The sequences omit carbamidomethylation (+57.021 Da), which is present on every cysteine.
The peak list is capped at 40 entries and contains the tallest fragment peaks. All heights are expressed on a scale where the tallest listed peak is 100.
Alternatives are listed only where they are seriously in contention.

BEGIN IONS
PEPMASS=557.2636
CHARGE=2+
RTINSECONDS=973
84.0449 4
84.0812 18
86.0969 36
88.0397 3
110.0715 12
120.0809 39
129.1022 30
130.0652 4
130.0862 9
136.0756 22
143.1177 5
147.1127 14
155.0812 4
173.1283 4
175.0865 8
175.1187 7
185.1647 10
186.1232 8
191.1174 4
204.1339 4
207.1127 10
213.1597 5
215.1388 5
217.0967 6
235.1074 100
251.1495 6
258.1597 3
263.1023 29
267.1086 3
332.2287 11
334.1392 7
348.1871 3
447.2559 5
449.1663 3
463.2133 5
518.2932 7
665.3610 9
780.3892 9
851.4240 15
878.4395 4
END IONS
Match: DFADFADGKK
Est. probability: 99%
Calculated monoisotopic mass: 1112.5138 Da | Error: -1.1 ppm | Bonds covered: 7 of 9 | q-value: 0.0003 | Neutral mass: 1112.513 Da | Order not shown by the fragments: D1-F2, G8-K9
Fragment assignments:
m/z 84.0812: immonium K-NH3
m/z 88.0397: a1
m/z 120.0809: immonium F
m/z 129.1022: y1-H2O
m/z 130.0862: y1-NH3
m/z 147.1127: y1
m/z 186.1232: int(GK)
m/z 235.1074: a2
m/z 263.1023: b2
m/z 332.2287: y3
m/z 334.1392: b3
m/z 447.2559: y4
m/z 449.1663: b4
m/z 518.2932: y5
m/z 665.3610: y6
m/z 780.3892: y7
m/z 851.4240: y8

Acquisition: Digested with trypsin. Acquired on Q Exactive with HCD.